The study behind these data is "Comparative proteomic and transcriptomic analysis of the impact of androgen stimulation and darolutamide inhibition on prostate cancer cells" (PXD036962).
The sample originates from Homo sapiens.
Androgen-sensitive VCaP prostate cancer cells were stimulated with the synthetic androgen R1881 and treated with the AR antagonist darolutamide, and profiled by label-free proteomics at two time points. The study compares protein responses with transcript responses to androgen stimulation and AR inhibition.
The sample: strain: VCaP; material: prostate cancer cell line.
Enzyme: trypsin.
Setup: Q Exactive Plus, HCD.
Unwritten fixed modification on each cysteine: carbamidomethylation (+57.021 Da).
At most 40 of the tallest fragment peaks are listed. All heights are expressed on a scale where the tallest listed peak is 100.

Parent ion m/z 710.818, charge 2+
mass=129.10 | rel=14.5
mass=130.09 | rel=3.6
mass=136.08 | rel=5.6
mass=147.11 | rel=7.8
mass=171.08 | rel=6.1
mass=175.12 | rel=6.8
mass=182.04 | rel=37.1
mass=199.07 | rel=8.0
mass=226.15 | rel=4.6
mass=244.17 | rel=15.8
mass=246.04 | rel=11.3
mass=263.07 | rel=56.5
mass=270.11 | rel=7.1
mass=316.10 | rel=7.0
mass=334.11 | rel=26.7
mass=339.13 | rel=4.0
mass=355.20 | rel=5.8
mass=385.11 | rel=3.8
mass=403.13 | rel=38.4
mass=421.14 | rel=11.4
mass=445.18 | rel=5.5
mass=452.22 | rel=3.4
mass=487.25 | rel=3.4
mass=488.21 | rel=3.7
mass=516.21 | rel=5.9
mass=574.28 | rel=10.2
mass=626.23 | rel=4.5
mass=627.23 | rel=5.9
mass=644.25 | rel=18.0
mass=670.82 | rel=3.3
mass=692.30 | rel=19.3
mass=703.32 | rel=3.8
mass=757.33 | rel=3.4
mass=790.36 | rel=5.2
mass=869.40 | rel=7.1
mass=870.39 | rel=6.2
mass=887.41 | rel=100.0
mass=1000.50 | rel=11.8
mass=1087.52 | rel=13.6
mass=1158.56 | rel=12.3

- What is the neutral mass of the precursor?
  Mass (neutral) 1419.621 Da, computed as (m/z − 1.00728) × 2.

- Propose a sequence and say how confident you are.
  DM[+15.9949]ASLPSESNEPK (prob. 99%)

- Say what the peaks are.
  129.10 → y1-H2O
130.09 → y1-NH3
147.11 → y1
199.07 → b2-CH4SO
226.15 → y2-H2O
244.17 → y2
263.07 → b2
270.11 → b3-CH4SO
316.10 → b3-H2O
334.11 → b3
355.20 → y3-H2O
403.13 → b4-H2O
421.14 → b4
487.25 → y4
516.21 → b5-H2O
574.28 → y5
644.25 → int. PSESNE
703.32 → y6
790.36 → y7
869.40 → y8-H2O
870.39 → y8-NH3
887.41 → y8
1000.50 → y9
1087.52 → y10
1158.56 → y11